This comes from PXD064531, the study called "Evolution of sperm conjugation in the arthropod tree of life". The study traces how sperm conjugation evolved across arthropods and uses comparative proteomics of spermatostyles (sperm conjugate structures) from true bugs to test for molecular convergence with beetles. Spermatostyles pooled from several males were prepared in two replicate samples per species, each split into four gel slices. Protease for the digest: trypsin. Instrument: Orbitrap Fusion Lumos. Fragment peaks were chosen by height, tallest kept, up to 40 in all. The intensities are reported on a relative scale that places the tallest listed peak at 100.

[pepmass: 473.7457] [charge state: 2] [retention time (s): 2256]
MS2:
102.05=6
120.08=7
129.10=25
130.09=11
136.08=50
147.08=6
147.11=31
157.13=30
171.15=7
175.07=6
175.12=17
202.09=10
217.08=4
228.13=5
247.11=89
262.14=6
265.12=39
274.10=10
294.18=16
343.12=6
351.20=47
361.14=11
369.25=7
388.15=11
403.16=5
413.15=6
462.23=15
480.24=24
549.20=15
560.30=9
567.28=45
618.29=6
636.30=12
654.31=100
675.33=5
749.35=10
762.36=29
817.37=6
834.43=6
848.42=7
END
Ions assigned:
| m/z | ion |
|---|---|
| 129.10 | y1-H2O |
| 130.09 | y1-NH3 |
| 147.11 | y1 |
| 157.13 | a2 |
| 262.14 | y2 |
| 560.30 | y5 |
| 675.33 | y6 |
| 762.36 | y7 |
Top hit: ALSDANIDK
Certainty: 95%
Error: +0.1 ppm
Explained intensity: 19%
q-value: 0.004
Measured neutral mass: 945.477 Da
Residues whose order the peaks leave open: A1-L2, A5-I7
Further peaks fit a co-eluting peptide: EYSSEGFK, 2+, precursor 473.71. Ions: y2 294.18, y3 351.20, y4 480.24, y5 567.28, y6 654.31, y7 817.37